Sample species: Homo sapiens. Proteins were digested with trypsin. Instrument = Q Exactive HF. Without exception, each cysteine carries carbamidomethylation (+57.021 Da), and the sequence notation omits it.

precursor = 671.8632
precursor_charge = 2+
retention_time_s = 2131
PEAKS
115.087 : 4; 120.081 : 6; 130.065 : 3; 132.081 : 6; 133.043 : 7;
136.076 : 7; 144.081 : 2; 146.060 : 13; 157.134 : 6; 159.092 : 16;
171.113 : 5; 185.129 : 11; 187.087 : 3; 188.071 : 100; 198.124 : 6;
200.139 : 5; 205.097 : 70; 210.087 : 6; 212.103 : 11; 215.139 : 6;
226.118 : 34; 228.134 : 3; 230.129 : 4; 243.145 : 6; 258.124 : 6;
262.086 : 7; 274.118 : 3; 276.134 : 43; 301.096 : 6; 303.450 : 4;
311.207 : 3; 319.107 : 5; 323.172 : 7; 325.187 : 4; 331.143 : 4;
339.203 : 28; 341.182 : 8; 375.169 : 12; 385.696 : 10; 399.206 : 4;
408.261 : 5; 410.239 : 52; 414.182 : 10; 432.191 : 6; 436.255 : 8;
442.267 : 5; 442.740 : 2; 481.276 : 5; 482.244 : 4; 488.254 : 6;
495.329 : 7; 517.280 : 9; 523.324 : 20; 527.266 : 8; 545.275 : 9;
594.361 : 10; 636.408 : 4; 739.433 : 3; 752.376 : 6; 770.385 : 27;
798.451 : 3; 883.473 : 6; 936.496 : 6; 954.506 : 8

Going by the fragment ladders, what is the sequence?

The precursor has m/z 671.8632 and charge 2+, which gives a neutral mass of 1341.712 Da.

y series (read from the C-terminus; start 19.018, water plus a proton):
y1 205.097: +186.079 = W
y2 276.134: +71.037 = A
y? 798.451: +522.317 = residues not identified by this step
MH+ - last y ion: 544.27 = residues not identified by this step

In the b series, reading runs from the N-terminus and begins at a proton (1.007):
b2 171.113: +170.106 = possibly A + V, or G + L/I
b3 331.143: +160.030 = C(+57.02)
b4 432.191: +101.048 = T
b5 545.275: +113.084 = L/I
b7 770.385: +225.110 = possibly P + Q
b8 883.473: +113.088 = L/I
b9 954.506: +71.033 = A
What is left from the last b ion to MH+ less water: 370.20 = residues not identified by this step

b 954.506 plus y 276.134 differs from the neutral mass plus two protons by 113.09 = L/I

These singly charged ions give only part of the sequence: [gap 170.106]CTL[gap 225.110]LALAW. L stands for leucine or isoleucine, which have the same mass.

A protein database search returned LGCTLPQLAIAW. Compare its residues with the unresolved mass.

LG accounts for the 170.106 gap (calc. 170.106).
PQ accounts for the 225.110 gap (calc. 225.111).
The whole peptide comes to 1341.711 Da, against 1341.712 measured.

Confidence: 0.99
Identified fragments:
133.043,imm. C(cam)
159.092,imm. W
171.113,b(2)
187.087,y(1)-H2O
205.097,y(1)
258.124,y(2)-H2O
276.134,y(2)
301.096,int(GCT-H2O)
319.107,int(GCT)
331.143,b(3)
339.203,int(LPQ)
375.169,int(CTL)
410.239,int(PQLA)
414.182,b(4)-H2O
432.191,b(4)
517.280,a(5)
523.324,int(PQLAI)
527.266,b(5)-H2O
545.275,b(5)
594.361,int(PQLAIA)
752.376,b(7)-H2O
770.385,b(7)
798.451,y(7)
883.473,b(8)
936.496,b(9)-H2O
954.506,b(9)